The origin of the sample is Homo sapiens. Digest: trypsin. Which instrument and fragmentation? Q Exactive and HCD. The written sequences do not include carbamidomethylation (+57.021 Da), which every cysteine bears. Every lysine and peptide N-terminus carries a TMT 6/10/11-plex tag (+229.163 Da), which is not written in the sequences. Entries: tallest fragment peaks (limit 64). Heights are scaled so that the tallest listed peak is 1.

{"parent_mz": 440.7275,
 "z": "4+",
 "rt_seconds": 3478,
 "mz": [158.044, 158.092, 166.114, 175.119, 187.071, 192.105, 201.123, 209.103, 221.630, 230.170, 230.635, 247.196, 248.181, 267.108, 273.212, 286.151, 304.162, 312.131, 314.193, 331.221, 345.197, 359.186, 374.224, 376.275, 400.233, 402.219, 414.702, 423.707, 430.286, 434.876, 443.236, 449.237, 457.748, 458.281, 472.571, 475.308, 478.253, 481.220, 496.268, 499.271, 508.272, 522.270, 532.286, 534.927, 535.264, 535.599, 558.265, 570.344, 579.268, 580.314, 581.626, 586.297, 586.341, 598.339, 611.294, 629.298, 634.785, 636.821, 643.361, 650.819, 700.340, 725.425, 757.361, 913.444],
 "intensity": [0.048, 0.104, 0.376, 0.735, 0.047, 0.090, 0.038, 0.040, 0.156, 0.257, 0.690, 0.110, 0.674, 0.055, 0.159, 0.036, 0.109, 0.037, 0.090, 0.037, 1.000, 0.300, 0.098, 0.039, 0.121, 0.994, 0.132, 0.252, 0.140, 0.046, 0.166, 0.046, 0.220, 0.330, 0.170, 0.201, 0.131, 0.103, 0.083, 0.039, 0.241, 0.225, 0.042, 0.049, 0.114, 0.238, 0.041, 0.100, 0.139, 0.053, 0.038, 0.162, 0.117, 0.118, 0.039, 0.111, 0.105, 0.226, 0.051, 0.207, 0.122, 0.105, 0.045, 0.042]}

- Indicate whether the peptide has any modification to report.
  No, none.

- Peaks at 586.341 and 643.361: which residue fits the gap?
  Gap of 57.020 observed, consistent with residue mass 57.021 for glycine (G).

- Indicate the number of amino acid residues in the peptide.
  Peptide length = 13 residues.

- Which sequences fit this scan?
  DLQGRDEAGEERR
Assignment confidence: very high, 99%

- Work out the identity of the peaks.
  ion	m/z
y1-NH3	158.092
y2 2+	166.114
y1	175.119
internal-GE	187.071
y3-H2O 2+	221.630
intact tag	230.170
y3 2+	230.635
y4-H2O 2+	286.151
y2-NH3	314.193
y2	331.221
b1	345.197
y6 2+	359.186
b5 2+	400.233
y7-H2O 2+	414.702
y7 2+	423.707
a2	430.286
y11 3+	434.876
y3-NH3	443.236
b6-NH3 2+	449.237
b6 2+	457.748
b2	458.281
y12 3+	472.571
y8 2+	481.220
b7 2+	522.270
y10-NH3 2+	579.268
b9 2+	586.297
b3	586.341
y5-NH3	629.298
b4	643.361
b10 2+	650.819
y6-NH3	700.340

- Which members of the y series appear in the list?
  y1, y2, y3, y6, y7, y8, y11 and y12.

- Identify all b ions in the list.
  b1, b2, b3, b4, b5, b6, b7, b9 and b10.

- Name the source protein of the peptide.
  Myosin-14 (MYH14, Q7Z406), residues 1596 to 1608.